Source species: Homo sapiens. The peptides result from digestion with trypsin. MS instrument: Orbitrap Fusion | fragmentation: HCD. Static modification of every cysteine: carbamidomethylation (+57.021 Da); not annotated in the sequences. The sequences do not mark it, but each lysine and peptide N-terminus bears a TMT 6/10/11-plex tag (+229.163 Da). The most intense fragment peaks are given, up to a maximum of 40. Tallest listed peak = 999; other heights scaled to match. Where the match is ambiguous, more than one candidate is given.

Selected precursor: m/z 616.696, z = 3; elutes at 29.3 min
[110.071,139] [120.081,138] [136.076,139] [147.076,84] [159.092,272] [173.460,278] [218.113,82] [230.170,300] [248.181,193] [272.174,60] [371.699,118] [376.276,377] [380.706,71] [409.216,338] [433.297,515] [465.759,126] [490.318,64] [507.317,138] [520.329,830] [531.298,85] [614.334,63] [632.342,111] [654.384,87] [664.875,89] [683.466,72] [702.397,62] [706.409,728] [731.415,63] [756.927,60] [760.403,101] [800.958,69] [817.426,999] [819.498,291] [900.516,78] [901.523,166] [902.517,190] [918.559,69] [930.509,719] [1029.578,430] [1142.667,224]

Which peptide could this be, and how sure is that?
* TEATQGLVLWSGK	very high

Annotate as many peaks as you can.
159.09 (W immonium) | 230.17 (cleaved tag) | 376.28 (y1) | 433.30 (y2) | 507.32 (y7-H2O++) | 520.33 (y3) | 531.30 (b3) | 614.33 (b4-H2O) | 632.34 (b4) | 706.41 (y4) | 760.40 (b5) | 817.43 (b6) | 819.50 (y5) | 902.52 (a7) | 918.56 (y6) | 930.51 (b7) | 1029.58 (b8) | 1142.67 (b9)